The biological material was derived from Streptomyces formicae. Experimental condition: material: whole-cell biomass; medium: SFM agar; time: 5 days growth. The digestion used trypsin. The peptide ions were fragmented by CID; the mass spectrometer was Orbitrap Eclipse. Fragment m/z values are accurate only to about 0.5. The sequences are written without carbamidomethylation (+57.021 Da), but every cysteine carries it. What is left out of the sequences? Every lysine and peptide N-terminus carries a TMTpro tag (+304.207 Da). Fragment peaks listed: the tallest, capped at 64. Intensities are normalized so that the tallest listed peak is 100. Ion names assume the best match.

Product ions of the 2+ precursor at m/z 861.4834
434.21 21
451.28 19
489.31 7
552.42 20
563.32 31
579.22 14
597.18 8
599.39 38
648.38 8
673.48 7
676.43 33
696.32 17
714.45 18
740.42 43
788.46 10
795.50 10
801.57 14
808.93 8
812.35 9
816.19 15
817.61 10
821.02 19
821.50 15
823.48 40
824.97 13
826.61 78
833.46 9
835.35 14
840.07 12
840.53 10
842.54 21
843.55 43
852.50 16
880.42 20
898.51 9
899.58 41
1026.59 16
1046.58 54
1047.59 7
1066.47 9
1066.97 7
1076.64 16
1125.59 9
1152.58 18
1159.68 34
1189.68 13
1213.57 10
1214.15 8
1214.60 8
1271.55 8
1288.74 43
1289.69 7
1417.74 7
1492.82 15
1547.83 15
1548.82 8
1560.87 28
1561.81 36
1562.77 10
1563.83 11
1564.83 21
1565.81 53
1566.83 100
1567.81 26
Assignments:
  842.54 y7
  899.58 y8 +G
  1046.58 y9 +F
  1159.68 y10 +I
  1288.74 y11 +E
  434.21 b1 +E
  563.32 b2 +E
  676.43 b3 +I
  823.48 b4 +F
  880.42 b5 +G
  1076.64 b7 +PV
  1189.68 b8 +L
  1547.83 b11 +CVV
  648.38 a3
  795.50 a4
  1047.59 y9 M+1
  1289.69 y11 M+1
  1548.82 b11 M+1
Assignment: EEIFGPVLCVVR - 99%
Modified residues: only the fixed ones
Molecular formula: C72[13C]7H129N17[15N]2O21S
Monoisotopic mass: 1720.9507 Da
Error: +0.9 ppm
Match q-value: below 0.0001
Protein's organism: Streptomyces formicae